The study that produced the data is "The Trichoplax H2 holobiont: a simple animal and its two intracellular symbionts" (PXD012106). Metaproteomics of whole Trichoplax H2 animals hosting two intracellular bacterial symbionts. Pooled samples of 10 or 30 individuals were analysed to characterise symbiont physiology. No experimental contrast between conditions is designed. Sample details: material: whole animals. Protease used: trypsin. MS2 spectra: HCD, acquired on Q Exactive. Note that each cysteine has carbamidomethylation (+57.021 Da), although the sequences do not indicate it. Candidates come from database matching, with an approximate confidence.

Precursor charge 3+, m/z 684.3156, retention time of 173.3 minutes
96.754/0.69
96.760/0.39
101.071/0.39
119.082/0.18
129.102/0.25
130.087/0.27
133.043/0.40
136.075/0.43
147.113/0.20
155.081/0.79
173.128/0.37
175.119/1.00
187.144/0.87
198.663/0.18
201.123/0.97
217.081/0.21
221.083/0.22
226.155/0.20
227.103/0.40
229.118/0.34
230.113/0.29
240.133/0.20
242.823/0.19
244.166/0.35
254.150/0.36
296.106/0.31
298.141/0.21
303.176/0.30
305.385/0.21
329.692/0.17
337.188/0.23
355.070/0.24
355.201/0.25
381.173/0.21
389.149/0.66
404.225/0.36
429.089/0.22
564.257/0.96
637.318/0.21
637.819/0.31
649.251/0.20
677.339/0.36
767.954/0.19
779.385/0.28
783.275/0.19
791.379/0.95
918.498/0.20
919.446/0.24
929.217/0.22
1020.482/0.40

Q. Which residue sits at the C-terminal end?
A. R = arginine.

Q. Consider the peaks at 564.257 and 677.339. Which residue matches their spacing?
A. A difference of 113.082 is observed; it matches leucine or isoleucine (L/I), residue mass 113.084.

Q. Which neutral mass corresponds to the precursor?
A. Take the m/z, subtract 1.00728, multiply what remains by 3, and you get 2049.925 Da.

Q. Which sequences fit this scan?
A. IDCYPEPGVTQNLCTQR (prob. 99%)

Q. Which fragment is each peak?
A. y1 (175.12); a2 (201.12); y4 (564.26); y6 (791.38); b3 (389.15); Imm-Y (136.08); y8 (1020.48); Imm-C(cam) (133.04); Imm-Q (101.07); y5 (677.34); int PGV (254.15); y3 (404.23); b2 (229.12); y11^2+i (637.82); y2 (303.18); y7 (919.45); y11^2 (637.32)

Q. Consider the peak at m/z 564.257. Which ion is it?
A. Peak at m/z 564.257, assigned y4: the last 4 residues (CTQR), charge 1+.

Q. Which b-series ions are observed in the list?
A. b2 and b3.

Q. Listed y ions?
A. y1, y2, y3, y4, y5, y6, y7, y8 and y11.